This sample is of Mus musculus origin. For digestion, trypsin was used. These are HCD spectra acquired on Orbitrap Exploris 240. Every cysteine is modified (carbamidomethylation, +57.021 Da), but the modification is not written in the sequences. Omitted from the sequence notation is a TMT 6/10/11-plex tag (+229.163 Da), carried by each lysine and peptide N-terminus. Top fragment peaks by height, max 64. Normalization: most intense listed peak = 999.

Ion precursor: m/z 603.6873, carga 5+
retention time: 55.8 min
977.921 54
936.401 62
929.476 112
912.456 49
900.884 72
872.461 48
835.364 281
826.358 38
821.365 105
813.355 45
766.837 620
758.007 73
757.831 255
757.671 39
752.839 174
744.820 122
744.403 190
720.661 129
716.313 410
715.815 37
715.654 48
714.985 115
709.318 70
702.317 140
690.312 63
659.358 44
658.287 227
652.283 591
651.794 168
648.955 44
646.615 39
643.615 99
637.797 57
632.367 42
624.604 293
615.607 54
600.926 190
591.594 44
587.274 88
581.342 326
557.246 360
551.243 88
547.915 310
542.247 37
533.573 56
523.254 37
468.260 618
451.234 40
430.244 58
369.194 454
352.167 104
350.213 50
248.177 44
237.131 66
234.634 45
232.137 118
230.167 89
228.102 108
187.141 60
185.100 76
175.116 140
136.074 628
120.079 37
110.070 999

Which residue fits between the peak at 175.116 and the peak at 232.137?
With a residue mass of 57.021, glycine (G) matches the gap of 57.021.

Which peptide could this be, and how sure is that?
AEAREEEEEETHMATLGQYLVHGR
How sure: 0.99
Lower-ranked matches: nothing close

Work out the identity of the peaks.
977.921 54 b15-18^2
936.401 62 b14^2
929.476 112 y8
912.456 49 y8-17
900.884 72 b13^2
872.461 48 y7
835.364 281 b12^2
826.358 38 b12-18^2
821.365 105 ?
813.355 45 ?
766.837 620 b11^2
758.007 73 b18^3 isotope
757.831 255 b11-18^2
757.671 39 b18^3
752.839 174 ?
744.820 122 ?
744.403 190 y6
720.661 129 ?
716.313 410 b10^2
715.815 37 ?
715.654 48 ?
714.985 115 b17^3
709.318 70 ?
702.317 140 ?
690.312 63 ?
659.358 44 ?
658.287 227 b15^3
652.283 591 ?
651.794 168 b9^2
648.955 44 ?
646.615 39 ?
643.615 99 ?
637.797 57 ?
632.367 42 ?
624.604 293 b14^3
615.607 54 ?
600.926 190 b13^3
591.594 44 ?
587.274 88 b8^2
581.342 326 y5
557.246 360 b12^3
551.243 88 ?
547.915 310 ?
542.247 37 ?
533.573 56 ?
523.254 37 ?
468.260 618 y4
451.234 40 y4-17
430.244 58 b2
369.194 454 y3
352.167 104 y3-17
350.213 50 internal-LVH
248.177 44 ?
237.131 66 internal-VH
234.634 45 y4^2
232.137 118 y2
230.167 89 whole tag
228.102 108 ?
187.141 60 ?
185.100 76 y3^2
175.116 140 y1
136.074 628 immonium Y
120.079 37 ?
110.070 999 immonium H

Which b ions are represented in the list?
b2, b8, b9, b10, b11, b12, b13, b14, b15, b17 and b18.